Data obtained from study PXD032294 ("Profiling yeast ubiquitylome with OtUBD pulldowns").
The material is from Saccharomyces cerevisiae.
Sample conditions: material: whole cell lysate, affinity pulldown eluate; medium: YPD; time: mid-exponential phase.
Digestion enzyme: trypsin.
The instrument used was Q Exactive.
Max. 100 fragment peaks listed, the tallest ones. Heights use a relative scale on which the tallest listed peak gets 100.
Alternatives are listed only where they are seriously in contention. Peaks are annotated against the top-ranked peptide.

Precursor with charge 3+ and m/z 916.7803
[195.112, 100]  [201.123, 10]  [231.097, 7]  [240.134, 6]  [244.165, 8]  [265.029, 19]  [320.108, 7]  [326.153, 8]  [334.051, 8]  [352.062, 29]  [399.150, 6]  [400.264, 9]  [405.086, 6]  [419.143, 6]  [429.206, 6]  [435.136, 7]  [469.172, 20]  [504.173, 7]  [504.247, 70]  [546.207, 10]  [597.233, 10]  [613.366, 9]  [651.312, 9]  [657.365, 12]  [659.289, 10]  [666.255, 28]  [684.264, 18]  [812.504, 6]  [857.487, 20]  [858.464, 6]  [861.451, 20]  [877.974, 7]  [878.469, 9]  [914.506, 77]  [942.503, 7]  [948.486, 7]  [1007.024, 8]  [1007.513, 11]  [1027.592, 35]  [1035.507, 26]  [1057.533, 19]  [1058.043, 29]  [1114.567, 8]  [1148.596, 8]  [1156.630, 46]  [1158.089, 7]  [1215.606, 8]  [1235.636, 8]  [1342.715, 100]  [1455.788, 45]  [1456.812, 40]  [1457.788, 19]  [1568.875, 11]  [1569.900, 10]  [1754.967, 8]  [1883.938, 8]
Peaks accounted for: 1342.715 = y11, 914.506 = y8, 1156.630 = y10, 1455.788 = y12, 1027.592 = y9, 1058.043 = y18^2+ isotope, 352.062 = int C[Methylthio]DS, 857.487 = y7, 265.029 = int C[Methylthio]D, 1057.533 = y18^2+, 657.365 = y5, 1568.875 = y13, 201.123 = int SL, 400.264 = y3, 878.469 = y15^2+ isotope, 244.165 = y2, 334.051 = int C[Methylthio]DS-H2O, 1007.024 = y17^2+, 1754.967 = y15, 1148.596 = y20-H2O^2+, 942.503 = y16^2+, 435.136 = b4, 877.974 = y15^2+, 320.108 = b3, 231.097 = int TE
Rank 1: AVC[Methylthio]DSLTEEGEIIWELGSLQERPK (99%)
Modified residues: methylthio (MMTS) blocking on C3; Chemical formula: C118H190N30O41S2; Matched intensity: 51%; Bond coverage: 16 of 23; Neutral mass: 2747.319 Da; Order not shown by the fragments: A1-C3, S5-L6, G10-E11, S18-L19, Q20-E21, P23-K24